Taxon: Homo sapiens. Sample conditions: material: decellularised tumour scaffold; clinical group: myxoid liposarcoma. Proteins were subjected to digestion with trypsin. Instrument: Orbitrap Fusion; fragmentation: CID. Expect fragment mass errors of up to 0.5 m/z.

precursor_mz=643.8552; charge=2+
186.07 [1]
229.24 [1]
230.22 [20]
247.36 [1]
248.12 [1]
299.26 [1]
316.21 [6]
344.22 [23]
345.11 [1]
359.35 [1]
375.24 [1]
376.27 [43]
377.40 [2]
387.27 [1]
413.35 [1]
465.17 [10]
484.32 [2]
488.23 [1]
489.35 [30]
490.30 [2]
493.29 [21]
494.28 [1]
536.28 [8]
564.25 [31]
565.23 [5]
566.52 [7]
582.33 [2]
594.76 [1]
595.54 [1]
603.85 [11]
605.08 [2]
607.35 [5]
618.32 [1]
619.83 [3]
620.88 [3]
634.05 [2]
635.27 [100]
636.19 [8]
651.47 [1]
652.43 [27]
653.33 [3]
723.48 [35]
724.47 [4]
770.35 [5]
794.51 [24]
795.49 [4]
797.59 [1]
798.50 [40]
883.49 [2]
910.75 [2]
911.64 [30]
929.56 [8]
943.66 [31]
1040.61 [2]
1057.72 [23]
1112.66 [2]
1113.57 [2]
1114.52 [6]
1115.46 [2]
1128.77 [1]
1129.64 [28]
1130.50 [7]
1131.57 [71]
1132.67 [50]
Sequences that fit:
1. (tmt)-NC(mmts)AAYLK(tmt) (99%)
Formula: C51[13C]8H97N11[15N]2O14S2
Error: +2.3 ppm
Matched intensity: 51%
Bonds covered: 6 of 6
Residues the ladder does not order: none
Identified fragments: 376.27 is y_1, 489.35 is y_2, 652.43 is y_3, 723.48 is y_4, 794.51 is y_5, 943.66 is y_6, 344.22 is b_1, 493.29 is b_2, 564.25 is b_3, 798.50 is b_5, 911.64 is b_6, 316.21 is a_1, 465.17 is a_2, 536.28 is a_3, 607.35 is a_4, 770.35 is a_5, 883.49 is a_6, 377.40 is y_1 13C, 490.30 is y_2 13C, 494.28 is b_2 13C, 565.23 is b_3 13C, 653.33 is y_3 13C, 724.47 is y_4 13C, 795.49 is y_5 13C